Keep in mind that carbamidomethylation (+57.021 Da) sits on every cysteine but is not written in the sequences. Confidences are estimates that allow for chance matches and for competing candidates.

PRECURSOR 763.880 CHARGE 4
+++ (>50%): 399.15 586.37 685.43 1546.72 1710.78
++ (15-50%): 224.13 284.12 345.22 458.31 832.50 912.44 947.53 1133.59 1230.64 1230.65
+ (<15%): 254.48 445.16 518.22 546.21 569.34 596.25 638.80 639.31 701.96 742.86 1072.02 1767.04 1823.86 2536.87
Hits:
* FCHTTPFYHLLEYIPGEDFVQIGIR | 99%
Explained intensity: 72%; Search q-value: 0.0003; From protein: Putative agmatinase (NVIE_016870, A0A060HS16); Position in protein: 126-150; Protein's organism: Nitrososphaera viennensis; Order not shown by the fragments: F1-H3, T5-H9, L10-E12, Y13-I14, G16-E17, G23-R25
Ions assigned: 284.12 (internal PGE); 345.22 (y(3)); 399.15 (internal PGED); 445.16 (b(3)); 458.31 (y(4)); 518.22 (a(4)); 546.21 (b(4)); 569.34 (y(5)-NH3); 586.37 (y(5)); 596.25 (b(9)^2); 685.43 (y(6)); 832.50 (y(7)); 947.53 (y(8)); 1133.59 (y(10)); 1230.64 (y(11)); 1546.72 (b(12))

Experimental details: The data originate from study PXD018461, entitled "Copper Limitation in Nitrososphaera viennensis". Source organism: Nitrososphaera viennensis EN76. The study examines how the soil ammonia-oxidizing archaeon Nitrososphaera viennensis responds to copper limitation induced by the chelator TETA. Transcriptomics compared copper-limited and copper-replete cultures. Proteomics covered only two copper-limited cultures harvested on day 13, with no control proteomes. Recorded for this sample: strain: EN76; material: cells; treatment: copper limitation (TETA chelator); time: 13 days; extract: TRIzol protein extract. The proteins had been digested by trypsin. MS instrument: Q Exactive Plus. Processing: isotope clusters collapsed and converted to charge 1; other peaks left as measured.